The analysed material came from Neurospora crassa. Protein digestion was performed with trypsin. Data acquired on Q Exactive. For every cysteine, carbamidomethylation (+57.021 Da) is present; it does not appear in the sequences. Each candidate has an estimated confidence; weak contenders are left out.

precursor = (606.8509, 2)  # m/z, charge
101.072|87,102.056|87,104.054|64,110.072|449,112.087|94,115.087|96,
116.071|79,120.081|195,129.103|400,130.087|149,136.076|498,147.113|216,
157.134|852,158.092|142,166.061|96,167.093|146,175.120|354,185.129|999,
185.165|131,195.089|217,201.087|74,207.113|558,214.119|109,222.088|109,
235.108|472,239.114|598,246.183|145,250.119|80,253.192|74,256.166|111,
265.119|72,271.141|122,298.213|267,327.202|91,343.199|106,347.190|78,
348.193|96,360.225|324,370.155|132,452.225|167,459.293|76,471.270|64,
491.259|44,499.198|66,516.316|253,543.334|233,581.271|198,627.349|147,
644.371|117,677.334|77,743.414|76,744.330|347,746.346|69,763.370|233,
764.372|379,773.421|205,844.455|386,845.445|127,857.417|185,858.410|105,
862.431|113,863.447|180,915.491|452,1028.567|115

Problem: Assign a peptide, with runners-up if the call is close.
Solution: ALIAAEQGVNVK
How sure: very strong
Other possibilities: -

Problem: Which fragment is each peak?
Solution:
ion	m/z
imm. Q	101.072
imm. E	102.056
y_1-H2O	129.103
y_1-NH3	130.087
y_1	147.113
a_2	157.134
b_2	185.129
y_2	246.183
int(IAA)	256.166
int(GVN)	271.141
b_3	298.213
y_3-NH3	343.199
y_3	360.225
y_4	459.293
y_5	516.316
y_6-NH3	627.349
y_6	644.371
y_7	773.421
y_8	844.455
y_9	915.491
y_10	1028.567

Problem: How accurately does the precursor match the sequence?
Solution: The theoretical value, m/z 606.8510, yields a relative error of -0.1 ppm.